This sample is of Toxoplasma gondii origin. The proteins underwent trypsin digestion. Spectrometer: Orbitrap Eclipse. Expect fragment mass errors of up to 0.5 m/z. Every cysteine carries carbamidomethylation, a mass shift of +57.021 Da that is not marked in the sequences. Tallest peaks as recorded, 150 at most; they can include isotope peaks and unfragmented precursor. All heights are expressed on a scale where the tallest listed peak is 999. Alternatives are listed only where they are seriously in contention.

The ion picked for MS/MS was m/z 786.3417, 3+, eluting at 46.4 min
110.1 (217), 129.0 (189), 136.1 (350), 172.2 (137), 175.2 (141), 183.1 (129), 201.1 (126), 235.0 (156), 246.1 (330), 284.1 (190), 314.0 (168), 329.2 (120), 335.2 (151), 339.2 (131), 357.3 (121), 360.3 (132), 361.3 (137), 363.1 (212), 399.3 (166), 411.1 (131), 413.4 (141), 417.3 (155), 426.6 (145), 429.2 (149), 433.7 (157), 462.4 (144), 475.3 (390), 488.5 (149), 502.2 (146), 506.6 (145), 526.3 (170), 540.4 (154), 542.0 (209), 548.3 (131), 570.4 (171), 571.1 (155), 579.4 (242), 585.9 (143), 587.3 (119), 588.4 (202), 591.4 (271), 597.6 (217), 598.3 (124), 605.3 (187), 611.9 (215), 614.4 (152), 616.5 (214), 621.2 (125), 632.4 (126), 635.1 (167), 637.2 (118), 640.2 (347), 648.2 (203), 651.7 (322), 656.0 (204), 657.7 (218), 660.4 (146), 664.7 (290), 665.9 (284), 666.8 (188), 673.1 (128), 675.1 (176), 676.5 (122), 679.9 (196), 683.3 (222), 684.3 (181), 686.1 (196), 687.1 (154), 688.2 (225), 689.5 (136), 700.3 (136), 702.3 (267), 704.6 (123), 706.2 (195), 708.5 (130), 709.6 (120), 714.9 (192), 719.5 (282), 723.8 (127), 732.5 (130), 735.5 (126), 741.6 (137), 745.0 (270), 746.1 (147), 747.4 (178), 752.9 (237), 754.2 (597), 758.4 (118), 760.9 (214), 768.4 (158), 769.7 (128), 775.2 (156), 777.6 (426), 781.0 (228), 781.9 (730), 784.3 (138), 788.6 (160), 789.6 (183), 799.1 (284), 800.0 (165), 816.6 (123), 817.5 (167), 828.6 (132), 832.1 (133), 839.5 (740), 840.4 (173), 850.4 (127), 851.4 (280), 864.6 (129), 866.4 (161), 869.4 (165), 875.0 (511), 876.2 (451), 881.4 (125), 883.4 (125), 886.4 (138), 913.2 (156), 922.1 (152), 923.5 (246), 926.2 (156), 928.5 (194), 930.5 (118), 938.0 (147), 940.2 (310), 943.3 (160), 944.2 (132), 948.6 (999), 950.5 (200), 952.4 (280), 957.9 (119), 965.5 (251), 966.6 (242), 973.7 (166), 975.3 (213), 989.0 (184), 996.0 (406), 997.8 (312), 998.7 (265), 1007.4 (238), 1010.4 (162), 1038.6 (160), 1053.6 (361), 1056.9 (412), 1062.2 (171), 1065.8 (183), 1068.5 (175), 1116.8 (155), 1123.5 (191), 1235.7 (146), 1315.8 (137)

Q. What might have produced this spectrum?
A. YAQVFADTDGNHDGYVEGGDAR
ID confidence: very high
Other contenders: -

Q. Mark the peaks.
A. y1 at 175.2, y2 at 246.1, y3 at 361.3, y5 at 475.3, y8 at 866.4, y9 at 923.5, y10 at 1038.6, y11 2+ at 588.4, y15 2+ at 781.9, y16 2+ at 839.5, y17 2+ at 875.0, y18 2+ at 948.6, y19 2+ at 997.8, y20 2+ at 1062.2, b2 at 235.0, b3 at 363.1, b10 at 1068.5, b12 2+ at 660.4, b20 2+ at 1056.9, a3 at 335.2, imm. H at 110.1, imm. Y at 136.1

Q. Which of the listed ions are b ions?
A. b2, b3, b10, b12 and b20.

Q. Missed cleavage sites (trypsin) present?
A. There are none.

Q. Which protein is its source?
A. EF hand domain-containing protein (TGME49_227800, S8GFP6), residues 333 to 354.

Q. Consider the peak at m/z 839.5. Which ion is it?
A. Peak m/z 839.5 -> y16 2+: the last 16 residues (DTDGNHDGYVEGGDAR), charge 2+.